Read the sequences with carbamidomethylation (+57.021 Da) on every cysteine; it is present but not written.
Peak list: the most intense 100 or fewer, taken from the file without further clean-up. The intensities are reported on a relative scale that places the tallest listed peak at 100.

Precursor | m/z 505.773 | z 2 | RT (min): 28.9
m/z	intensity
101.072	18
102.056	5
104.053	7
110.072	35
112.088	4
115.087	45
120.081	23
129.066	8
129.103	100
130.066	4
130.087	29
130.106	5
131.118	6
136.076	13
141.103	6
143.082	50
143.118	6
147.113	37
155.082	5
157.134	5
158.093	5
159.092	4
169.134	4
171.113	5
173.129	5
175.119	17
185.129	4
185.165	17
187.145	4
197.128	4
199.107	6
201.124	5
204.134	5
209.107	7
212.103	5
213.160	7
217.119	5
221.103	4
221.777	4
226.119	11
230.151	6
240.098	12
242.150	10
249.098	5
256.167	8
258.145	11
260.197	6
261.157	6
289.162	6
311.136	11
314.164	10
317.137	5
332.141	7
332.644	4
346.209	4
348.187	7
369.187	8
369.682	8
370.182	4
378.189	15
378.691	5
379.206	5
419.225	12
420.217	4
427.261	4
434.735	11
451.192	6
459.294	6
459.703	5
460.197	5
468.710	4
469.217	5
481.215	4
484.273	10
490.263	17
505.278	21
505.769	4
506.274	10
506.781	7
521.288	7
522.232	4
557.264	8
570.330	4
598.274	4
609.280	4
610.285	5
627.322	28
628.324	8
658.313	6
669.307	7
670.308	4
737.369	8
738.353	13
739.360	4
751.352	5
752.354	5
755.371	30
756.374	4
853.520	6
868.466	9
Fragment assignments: 147.113 y1 +K; 261.157 y2 +N; 348.187 y3 +S; 419.225 y4 +A; 490.263 y5 +A; 627.322 y6 +H; 314.164 y6^2+; 755.371 y7 +Q; 378.189 y7^2+; 868.466 y8 +L; 434.735 y8^2+; 143.082 b1 +(carb)-V; 256.167 b2 +L; 521.288 b4 +QH; 129.103 y1-H2O; 130.087 y1-NH3; 737.369 y7-H2O; 738.353 y7-NH3; 369.187 y7-H2O^2+; 369.682 y7-NH3^2+; 115.087 a1; 242.150 internal LQ; 101.072 imm Q; 110.072 imm H; 130.106 y1-H2O 13C; 370.182 y7-NH3^2+ 13C; 378.691 y7^2+ 13C; 628.324 y6 13C; 739.360 y7-NH3 13C; 756.374 y7 13C
Candidate: (carb)-VLQHAASNK
Estimated probability: 99%
Not ruled out: none
Modified residues: carbamylation on the N-terminus
Matched intensity: 55%
Bond coverage: 8 of 8
Measured neutral mass: 1009.531 Da
Order not fixed by the main ion series: none

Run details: The sample material stems from Homo sapiens. The peptides come from proteins digested with trypsin. Fragmentation: HCD.